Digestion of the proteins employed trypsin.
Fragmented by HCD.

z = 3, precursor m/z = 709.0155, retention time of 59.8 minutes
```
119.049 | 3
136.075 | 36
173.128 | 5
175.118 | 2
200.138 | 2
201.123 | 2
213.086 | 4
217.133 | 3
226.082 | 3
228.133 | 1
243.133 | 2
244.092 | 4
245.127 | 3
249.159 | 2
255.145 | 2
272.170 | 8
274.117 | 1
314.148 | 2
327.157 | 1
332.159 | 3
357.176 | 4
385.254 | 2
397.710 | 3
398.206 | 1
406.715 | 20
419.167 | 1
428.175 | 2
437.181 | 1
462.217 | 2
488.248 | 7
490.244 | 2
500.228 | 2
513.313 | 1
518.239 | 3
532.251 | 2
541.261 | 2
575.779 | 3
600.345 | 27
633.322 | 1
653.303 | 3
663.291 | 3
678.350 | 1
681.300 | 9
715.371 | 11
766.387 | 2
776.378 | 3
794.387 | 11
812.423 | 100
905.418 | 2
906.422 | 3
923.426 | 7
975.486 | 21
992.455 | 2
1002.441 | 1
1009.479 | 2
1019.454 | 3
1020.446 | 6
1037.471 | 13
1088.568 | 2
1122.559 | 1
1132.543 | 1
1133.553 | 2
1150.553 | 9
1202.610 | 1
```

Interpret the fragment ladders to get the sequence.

The precursor at m/z 709.0155, charge 3+, has a neutral mass of 2124.025 Da.

Reading the y ions from the C-terminus, with water plus a proton (19.018) as the start:
y1 175.118: +156.100 = R
y2 272.170: +97.052 = P
y3 385.254: +113.084 = L/I
y4 513.313: +128.059 = Q
y5 600.345: +87.032 = S
y6 715.371: +115.026 = D
y7 812.423: +97.052 = P
y8 975.486: +163.063 = Y
y9 1088.568: +113.082 = L/I
y10 1202.610: +114.042 = N
Remainder from the last y ion to MH+: 922.42 = unidentified residues

Reading from the N-terminal end, the b series starts at a proton (1.007):
b2 245.127: +244.120 = possibly F + P, or L/I + M (order not shown)
b3 332.159: +87.032 = S
b4 518.239: +186.080 = W
b5 681.300: +163.061 = Y
b6 794.387: +113.087 = L/I
b7 923.426: +129.039 = E
b8 1037.471: +114.045 = N
b9 1150.553: +113.082 = L/I

Sequence with mass gaps: [244.120]SWYLENLYPDSQLPR. Read L as L or I.

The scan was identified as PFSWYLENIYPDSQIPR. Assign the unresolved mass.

244.120 Da is PF, whose residues add up to 244.121.
Calculated mass 2124.032 Da; observed 2124.025 Da.

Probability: 99%
Labelled peaks: 175.118 -> y1, 272.170 -> y2, 385.254 -> y3, 513.313 -> y4, 600.345 -> y5, 715.371 -> y6, 812.423 -> y7, 406.715 -> y7²⁺, 975.486 -> y8, 488.248 -> y8²⁺, 1088.568 -> y9, 1202.610 -> y10, 245.127 -> b2, 332.159 -> b3, 518.239 -> b4, 681.300 -> b5, 794.387 -> b6, 923.426 -> b7, 1037.471 -> b8, 1150.553 -> b9, 255.145 -> y2-NH3, 397.710 -> y7-H2O²⁺, 398.206 -> y7-NH3²⁺, 314.148 -> b3-H2O, 500.228 -> b4-H2O, 663.291 -> b5-H2O, 776.378 -> b6-H2O, 905.418 -> b7-H2O, 1019.454 -> b8-H2O, 1020.446 -> b8-NH3, 1132.543 -> b9-H2O, 217.133 -> a2, 490.244 -> a4, 653.303 -> a5, 766.387 -> a6, 1009.479 -> a8, 1122.559 -> a9, 200.138 -> int NI-CO, 213.086 -> int PD, 226.082 -> int EN-H2O, 228.133 -> int NI, 243.133 -> int LE, 244.092 -> int EN, 274.117 -> int SW, 357.176 -> int LEN, 419.167 -> int SWY-H2O, 428.175 -> int PDSQ, 437.181 -> int SWY, 541.261 -> int PDSQI, 136.075 -> Imm-Y